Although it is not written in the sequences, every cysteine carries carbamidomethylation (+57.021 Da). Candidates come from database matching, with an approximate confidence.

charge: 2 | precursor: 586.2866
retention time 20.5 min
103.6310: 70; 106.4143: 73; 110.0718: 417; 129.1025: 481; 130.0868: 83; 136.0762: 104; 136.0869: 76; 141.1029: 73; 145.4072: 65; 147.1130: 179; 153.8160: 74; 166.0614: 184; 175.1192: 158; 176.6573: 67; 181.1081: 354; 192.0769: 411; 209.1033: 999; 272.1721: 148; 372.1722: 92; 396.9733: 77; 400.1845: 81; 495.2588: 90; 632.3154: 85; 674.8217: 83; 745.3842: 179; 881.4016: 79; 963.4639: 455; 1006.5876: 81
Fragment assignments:
y1+	147.1130
y4+	495.2588
y5+	632.3154
y8+	963.4639
b2+	209.1033
y1-H2O+	129.1025
y1-NH3+	130.0868
a2+	181.1081
H immonium	110.0718
Y immonium	136.0762
Top candidate: AHPAYHSFNK
Confidence: very likely, 90%
Modified residues: none
Bond coverage: 4 of 9
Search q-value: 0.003
Observed mass: 1170.559 Da

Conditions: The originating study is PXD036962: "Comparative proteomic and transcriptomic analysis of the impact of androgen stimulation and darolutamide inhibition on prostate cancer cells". Sample species: Homo sapiens. Sample details: strain: VCaP; material: prostate cancer cell line. Proteins were cut into peptides with trypsin. Instrument: Q Exactive Plus; fragmentation: HCD.